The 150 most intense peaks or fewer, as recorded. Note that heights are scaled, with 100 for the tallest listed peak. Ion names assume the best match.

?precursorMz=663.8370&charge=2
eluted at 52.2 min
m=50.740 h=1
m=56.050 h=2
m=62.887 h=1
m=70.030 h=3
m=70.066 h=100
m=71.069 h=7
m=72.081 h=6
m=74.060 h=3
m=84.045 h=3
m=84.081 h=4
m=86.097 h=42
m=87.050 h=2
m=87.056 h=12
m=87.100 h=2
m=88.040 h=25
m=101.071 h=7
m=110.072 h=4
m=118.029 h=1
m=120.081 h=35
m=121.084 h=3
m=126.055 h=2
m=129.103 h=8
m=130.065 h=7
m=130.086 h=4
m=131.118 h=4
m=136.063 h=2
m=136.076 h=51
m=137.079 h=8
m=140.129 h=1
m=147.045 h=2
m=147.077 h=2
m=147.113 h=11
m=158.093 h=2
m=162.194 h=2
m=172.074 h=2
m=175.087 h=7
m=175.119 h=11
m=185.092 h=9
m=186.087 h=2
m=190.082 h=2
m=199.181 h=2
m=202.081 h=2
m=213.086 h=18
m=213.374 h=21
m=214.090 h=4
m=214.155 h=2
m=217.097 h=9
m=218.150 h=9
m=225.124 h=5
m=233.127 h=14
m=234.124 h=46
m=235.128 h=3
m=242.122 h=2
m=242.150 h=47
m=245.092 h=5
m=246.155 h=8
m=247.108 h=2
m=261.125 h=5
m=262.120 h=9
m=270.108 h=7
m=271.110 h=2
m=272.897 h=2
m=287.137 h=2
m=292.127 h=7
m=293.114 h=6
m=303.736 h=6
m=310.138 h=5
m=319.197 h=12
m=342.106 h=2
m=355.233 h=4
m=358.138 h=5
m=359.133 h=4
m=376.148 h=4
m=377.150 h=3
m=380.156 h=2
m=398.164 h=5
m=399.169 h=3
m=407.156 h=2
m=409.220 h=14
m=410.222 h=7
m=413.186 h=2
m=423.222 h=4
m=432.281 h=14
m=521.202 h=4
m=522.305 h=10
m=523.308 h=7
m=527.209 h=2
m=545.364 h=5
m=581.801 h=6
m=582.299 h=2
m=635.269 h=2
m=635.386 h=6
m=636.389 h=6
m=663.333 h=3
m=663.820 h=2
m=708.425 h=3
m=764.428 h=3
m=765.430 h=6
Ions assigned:
  147.113 y1 +K
  218.150 y2 +A
  319.197 y3 +T
  432.281 y4 +L
  545.364 y5 +I
  708.425 y6 +Y
  262.120 b2 +NF
  129.103 y1-H2O
  130.086 y1-NH3
  245.092 b2-NH3
  359.133 b3-NH3
  87.056 a1
  234.124 a2
  358.138 internal NDQ
  407.156 internal DQY
  74.060 immonium T
  84.045 immonium Q-NH3
  84.081 immonium K-NH3
  86.097 immonium L/I
  88.040 immonium D
  101.071 immonium Q
  120.081 immonium F
  136.076 immonium Y
  87.100 immonium L/I M+1
  121.084 immonium F M+1
  137.079 immonium Y M+1
  235.128 a2 M+1
Suggested sequence: NFNDQYILTAK
Conf.: confident, 99%
Alternatives: n/a
Elemental formula: C60H91N15O19
Error: -1.6 ppm
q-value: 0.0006
Taxon: Fructobacillus tropaeoli

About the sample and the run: The sample was obtained from Fructobacillus tropaeoli. Experimental condition: strain: CRL 2034; material: cell-free extract; medium: MRSf; time: 24 h growth; extract: size-exclusion chromatography selenium peak fraction, trypsin digest. The enzyme used for digestion was trypsin. Spectra from Q Exactive HF, fragmentation method HCD.